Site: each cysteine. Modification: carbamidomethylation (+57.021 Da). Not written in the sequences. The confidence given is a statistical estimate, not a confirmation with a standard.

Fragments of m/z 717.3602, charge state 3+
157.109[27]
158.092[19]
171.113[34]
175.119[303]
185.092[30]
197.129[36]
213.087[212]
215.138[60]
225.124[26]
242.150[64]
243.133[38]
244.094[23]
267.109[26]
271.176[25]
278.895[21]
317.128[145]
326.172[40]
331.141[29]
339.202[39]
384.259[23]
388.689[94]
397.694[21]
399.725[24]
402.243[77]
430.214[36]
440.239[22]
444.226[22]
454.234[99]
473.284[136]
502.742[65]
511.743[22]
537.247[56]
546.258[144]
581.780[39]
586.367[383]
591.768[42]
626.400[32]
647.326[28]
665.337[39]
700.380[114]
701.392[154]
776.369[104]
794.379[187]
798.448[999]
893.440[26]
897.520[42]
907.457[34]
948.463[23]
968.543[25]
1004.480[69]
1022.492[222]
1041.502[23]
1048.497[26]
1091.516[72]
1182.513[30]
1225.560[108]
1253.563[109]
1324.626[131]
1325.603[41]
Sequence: Q(deam)HRIEEIDCAVPDIAGVAR
Confidence: 0.99
Modifications: deamidation on Q1; Calculated monoisotopic mass: 2149.0586 Da; Error: +0.1 ppm; Bonds covered: 13 of 18; Residues the ladder does not order: Q1-H2, R3-E5, G16-A18
Fragment ions:
- y1, 175.12
- y4, 402.24
- y5, 473.28
- y6, 586.37
- y7, 701.39
- y8, 798.45
- y8 2+, 399.73
- y9, 897.52
- y10, 968.54
- b2, 267.11
- b5, 665.34
- b6, 794.38
- b6 2+, 397.69
- b7, 907.46
- b7 2+, 454.23
- b8, 1022.49
- b8 2+, 511.74
- b9, 1182.51
- b9 2+, 591.77
- b10, 1253.56
- y1-H2O, 157.11
- y1-NH3, 158.09
- b5-H2O, 647.33
- b6-H2O, 776.37
- b6-H2O 2+, 388.69
- b8-H2O, 1004.48
- b8-H2O 2+, 502.74
- a10, 1225.56
- int(AV), 171.11
- int(PD-CO), 185.09
- int(VP), 197.13
- int(PD), 213.09
- int(IE-CO), 215.14
- int(IE-H2O), 225.12
- int(IAG), 242.15
- int(IE), 243.13
- int(PDI), 326.17
- int(CAV), 331.14

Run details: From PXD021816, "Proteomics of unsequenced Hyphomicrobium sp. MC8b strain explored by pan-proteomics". Organism(s): Hyphomicrobium sp. MC8b. Recorded for this sample: strain: MC8b; material: cells; medium: mineral minimal medium; time: exponential phase; genome: PRJEB40967. Proteolysis: trypsin. Which instrument? Q Exactive HF.